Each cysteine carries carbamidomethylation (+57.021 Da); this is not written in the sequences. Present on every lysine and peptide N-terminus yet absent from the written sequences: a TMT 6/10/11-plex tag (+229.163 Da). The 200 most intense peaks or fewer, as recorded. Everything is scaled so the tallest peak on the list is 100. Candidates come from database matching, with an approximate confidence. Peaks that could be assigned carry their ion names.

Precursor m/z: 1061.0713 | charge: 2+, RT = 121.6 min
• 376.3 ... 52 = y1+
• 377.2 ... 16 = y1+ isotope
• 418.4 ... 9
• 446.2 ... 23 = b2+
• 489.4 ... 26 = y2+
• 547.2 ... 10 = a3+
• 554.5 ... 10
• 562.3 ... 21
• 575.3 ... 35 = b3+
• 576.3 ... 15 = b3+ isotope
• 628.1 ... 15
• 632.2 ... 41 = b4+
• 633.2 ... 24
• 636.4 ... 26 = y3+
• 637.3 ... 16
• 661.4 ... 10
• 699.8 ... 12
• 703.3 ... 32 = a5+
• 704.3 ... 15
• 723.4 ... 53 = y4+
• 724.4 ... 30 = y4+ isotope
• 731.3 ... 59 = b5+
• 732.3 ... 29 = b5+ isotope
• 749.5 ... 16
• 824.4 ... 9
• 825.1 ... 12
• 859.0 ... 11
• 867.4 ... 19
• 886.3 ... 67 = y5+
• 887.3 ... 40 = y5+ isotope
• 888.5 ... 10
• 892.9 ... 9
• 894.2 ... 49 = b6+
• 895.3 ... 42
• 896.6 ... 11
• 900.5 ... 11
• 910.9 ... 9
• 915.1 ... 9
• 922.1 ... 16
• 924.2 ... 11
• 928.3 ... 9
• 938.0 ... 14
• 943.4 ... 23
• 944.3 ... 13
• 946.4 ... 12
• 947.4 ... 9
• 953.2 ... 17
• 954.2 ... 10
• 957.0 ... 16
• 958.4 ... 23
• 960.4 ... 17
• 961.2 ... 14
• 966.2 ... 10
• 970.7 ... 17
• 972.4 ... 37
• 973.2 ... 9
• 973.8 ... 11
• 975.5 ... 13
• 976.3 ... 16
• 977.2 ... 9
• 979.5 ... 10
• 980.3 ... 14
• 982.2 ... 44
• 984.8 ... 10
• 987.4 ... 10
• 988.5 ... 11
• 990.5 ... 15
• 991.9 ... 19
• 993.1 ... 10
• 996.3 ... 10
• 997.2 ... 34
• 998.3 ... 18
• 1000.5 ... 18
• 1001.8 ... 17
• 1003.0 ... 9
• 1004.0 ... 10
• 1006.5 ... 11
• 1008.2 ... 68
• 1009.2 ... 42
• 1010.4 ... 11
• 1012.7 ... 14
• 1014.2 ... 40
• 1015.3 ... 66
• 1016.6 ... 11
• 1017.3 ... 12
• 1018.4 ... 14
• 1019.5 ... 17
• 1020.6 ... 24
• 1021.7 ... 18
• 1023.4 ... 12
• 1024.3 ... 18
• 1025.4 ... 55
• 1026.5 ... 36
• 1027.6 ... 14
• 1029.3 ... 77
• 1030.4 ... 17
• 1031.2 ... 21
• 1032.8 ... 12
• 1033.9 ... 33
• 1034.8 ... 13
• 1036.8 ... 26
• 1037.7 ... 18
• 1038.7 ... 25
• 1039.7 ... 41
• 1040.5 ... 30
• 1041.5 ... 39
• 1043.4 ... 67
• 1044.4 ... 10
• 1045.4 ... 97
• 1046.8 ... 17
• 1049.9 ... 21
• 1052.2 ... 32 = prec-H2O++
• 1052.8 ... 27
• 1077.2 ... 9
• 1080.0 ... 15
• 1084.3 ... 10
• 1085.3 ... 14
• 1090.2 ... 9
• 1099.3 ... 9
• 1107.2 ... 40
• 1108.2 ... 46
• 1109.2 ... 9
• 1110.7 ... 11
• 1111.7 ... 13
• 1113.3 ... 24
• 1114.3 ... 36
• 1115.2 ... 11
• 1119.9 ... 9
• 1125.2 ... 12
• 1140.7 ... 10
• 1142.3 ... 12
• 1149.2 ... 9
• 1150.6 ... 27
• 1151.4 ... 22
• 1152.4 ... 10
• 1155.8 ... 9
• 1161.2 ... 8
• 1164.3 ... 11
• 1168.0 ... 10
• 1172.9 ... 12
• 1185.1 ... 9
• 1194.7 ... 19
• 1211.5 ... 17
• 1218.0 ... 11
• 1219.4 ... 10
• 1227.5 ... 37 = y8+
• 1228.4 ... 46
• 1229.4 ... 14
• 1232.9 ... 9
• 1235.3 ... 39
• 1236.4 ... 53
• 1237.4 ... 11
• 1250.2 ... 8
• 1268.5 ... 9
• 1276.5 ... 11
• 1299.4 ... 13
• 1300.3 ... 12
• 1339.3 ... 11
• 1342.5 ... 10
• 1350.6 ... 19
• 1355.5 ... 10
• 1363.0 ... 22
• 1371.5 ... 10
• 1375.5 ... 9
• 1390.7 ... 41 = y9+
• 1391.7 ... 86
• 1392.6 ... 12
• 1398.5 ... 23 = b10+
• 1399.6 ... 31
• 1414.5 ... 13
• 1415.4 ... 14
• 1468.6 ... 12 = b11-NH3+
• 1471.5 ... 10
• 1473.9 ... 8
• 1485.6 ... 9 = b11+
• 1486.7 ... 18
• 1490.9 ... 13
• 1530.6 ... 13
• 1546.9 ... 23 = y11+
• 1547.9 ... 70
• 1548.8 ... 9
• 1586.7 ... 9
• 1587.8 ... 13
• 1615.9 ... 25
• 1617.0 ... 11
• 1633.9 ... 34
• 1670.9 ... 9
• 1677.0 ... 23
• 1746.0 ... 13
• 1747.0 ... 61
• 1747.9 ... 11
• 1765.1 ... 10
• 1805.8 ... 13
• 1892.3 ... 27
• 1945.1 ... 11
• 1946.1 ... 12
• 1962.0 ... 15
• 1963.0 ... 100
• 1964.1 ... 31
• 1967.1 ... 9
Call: SEEGVYNVQYSFIK (prob. 99%)
Modified residues: only the fixed ones; Molecular formula: C92[13C]8H151N19[15N]2O29; Calculated mass: 2120.1196 Da; Error: +4.0 ppm; Intensity explained: 18%; Protein: Palmitoyl-protein thioesterase ABHD10, mitochondrial (ABHD10, Q9NUJ1); Organism: Homo sapiens

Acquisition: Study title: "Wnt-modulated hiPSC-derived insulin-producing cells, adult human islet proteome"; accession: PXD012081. The sample under study is from Homo sapiens. Experimental condition: run type: fraction series; material: hiPSC-derived pancreatic endocrine cells and adult pancreatic islets (mixed in TMT pool); extract: basic pH reversed-phase peptide fraction. Protein cleavage by trypsin. The instrument was Orbitrap Fusion, and the fragmentation method was CID. Low-resolution MS/MS; allow 0.5 m/z on fragment masses.